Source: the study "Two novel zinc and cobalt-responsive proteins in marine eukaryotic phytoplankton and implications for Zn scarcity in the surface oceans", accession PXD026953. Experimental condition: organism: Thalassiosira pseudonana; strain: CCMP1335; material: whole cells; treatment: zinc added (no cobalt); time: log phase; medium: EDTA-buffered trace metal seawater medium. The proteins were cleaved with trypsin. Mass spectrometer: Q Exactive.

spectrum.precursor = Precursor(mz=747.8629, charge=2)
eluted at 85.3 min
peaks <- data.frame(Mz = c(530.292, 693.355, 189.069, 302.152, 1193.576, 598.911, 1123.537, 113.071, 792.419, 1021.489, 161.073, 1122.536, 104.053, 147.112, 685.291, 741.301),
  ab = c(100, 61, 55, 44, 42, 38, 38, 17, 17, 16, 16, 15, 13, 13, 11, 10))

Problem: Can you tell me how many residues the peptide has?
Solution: 14 residues.

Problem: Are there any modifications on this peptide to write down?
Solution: The answer is no.

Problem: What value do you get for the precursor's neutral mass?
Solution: Using (m/z − 1.00728) × 2, the mass is 1493.711 Da.

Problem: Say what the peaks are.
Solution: 530.292 (y5); 693.355 (y6); 189.069 (b2); 302.152 (b3); 1193.576 (y11); 792.419 (y7); 1021.489 (y9); 161.073 (a2); 1122.536 (y10); 104.053 (M immonium); 147.112 (y1); 685.291 (b7-H2O)

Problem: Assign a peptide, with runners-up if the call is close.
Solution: GMIATDNVYPNTAK
Est. probability: 0.99
Close rivals: none

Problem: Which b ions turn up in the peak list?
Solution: b2 and b3.

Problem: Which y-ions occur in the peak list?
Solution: y1, y5, y6, y7, y9, y10 and y11.